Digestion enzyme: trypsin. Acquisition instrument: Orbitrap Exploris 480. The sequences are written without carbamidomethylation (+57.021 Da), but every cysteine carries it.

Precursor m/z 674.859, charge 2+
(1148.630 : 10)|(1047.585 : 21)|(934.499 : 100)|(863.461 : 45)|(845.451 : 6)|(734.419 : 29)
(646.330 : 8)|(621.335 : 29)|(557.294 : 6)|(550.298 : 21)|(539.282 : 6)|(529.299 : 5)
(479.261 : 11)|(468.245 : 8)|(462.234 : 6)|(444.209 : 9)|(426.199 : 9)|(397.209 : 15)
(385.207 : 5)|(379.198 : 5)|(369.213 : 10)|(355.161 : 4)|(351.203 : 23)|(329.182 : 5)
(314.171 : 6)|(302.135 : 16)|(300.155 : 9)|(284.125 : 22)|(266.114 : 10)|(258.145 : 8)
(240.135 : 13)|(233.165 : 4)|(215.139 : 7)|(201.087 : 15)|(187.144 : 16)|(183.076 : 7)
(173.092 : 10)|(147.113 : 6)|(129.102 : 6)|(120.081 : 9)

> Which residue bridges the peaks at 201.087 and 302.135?
Here the gap is 101.048, a match for threonine (T) with its residue mass of 101.048.

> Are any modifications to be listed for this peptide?
None.

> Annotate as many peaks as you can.
147.113 y_1; 351.203 y_3; 479.261 y_4; 550.298 y_5; 621.335 y_6; 734.419 y_7; 863.461 y_8; 934.499 y_9; 1047.585 y_10; 1148.630 y_11; 201.087 b_2; 302.135 b_3; 129.102 y_1-H2O; 462.234 y_4-NH3; 845.451 y_8-H2O; 183.076 b_2-H2O; 284.125 b_3-H2O; 397.209 b_4-H2O; 468.245 b_5-H2O; 173.092 a_2; 187.144 int. TI-CO; 215.139 int. TI; 314.171 int. IAE; 385.207 int. AELA; 120.081 immonium F

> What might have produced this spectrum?
EATIAELAAQGFK
Certainty: high

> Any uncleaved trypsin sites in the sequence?
Missed cleavages: none.